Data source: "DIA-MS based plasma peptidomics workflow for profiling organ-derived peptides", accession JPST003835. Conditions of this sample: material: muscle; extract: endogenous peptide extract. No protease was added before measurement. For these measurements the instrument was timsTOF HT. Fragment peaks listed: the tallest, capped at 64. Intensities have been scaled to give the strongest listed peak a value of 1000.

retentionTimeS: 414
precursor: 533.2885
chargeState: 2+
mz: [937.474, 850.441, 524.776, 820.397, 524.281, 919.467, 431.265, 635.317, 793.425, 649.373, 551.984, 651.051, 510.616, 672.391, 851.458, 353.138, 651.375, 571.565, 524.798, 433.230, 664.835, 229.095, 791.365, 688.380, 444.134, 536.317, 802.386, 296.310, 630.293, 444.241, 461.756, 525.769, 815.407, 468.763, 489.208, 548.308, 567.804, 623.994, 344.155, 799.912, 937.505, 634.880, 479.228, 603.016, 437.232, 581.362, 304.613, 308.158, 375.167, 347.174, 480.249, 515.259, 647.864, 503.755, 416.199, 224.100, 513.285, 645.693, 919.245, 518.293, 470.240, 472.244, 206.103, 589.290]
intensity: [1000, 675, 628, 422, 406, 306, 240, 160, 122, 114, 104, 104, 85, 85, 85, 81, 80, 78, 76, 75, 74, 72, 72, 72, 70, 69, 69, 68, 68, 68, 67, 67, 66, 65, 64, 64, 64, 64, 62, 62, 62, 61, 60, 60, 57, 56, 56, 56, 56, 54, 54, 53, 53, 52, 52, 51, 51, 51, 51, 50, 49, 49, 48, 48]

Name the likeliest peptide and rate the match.
1) KSGGSAFGQVK | confident

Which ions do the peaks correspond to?
431.265 [y4], 470.240 [b6-H2O], 524.281 [p-H2O^2], 524.776 [p-NH3^2], 635.317 [b7], 649.373 [y6], 793.425 [y8], 802.386 [b9-H2O], 820.397 [b9], 850.441 [y9], 919.467 [b10], 937.474 [y10]

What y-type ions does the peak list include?
y4, y6, y8, y9 and y10.

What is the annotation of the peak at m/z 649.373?
What appears at m/z 649.373 is y6, namely the last 6 residues (AFGQVK), charge 1+.

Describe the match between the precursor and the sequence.
Against the calculated m/z of 533.2880, the error is +0.9 ppm.